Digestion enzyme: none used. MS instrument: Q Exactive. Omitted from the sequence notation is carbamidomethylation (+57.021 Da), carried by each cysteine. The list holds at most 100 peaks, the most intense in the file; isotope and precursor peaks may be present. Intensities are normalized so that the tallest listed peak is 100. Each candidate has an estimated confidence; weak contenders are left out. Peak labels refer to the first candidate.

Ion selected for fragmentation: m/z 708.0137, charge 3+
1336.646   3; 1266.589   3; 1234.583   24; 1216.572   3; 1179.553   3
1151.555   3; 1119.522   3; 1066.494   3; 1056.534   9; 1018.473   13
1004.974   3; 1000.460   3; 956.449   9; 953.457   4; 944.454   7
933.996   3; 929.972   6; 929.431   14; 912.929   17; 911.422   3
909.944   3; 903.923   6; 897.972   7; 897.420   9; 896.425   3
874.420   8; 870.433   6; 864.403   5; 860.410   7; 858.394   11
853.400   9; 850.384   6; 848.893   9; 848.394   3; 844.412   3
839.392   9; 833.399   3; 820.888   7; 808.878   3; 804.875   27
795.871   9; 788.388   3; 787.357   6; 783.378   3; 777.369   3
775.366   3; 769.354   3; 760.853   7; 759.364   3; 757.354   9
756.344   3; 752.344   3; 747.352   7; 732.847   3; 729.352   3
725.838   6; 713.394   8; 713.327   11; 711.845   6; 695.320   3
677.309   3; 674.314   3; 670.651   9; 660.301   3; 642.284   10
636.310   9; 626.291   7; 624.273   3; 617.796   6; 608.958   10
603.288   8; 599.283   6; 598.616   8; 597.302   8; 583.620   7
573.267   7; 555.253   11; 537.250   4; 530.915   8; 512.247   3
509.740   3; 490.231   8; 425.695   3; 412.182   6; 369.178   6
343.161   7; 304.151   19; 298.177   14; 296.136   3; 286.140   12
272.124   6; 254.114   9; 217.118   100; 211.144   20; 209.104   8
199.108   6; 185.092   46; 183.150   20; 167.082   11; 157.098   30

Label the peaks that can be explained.
ion	m/z
y2 +PT	217.12
y3 +S	304.15
y5 +HA	512.25
y6 +S	599.28
y8 +TS	787.36
y9 +A	858.39
y10 +A	929.43
y11 +H	1066.49
y13 +PA	1234.58
y13²⁺	617.80
y16²⁺ +AFT	777.37
y17²⁺ +S	820.89
y18²⁺ +S	864.40
y19²⁺ +P	912.93
y19³⁺	608.96
y20²⁺ +S	956.45
y21²⁺ +P	1004.97
b2 +IP	211.14
b3 +S	298.18
b11	1056.53
b12²⁺ +H	597.30
b18²⁺	874.42
b19²⁺ +A	909.94
b20²⁺ +S	953.46
y2-H2O	199.11
y3-H2O	286.14
y8-H2O	769.35
y10-H2O	911.42
y12-H2O	1119.52
y13-H2O	1216.57
y15-H2O²⁺	732.85
y19-H2O²⁺	903.92
b9-H2O	870.43
b20-H2O²⁺	944.45
a2	183.15
int PS-CO	157.10
int PS-H2O	167.08
int PS	185.09
int AH	209.10
int SPS-H2O	254.11
int SPS	272.12
int SHA	296.14
int PSSA	343.16
int PSPS	369.18
int PSSAF	490.23

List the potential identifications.
IPSPSSAFTPAHAATSSHASPT, 99%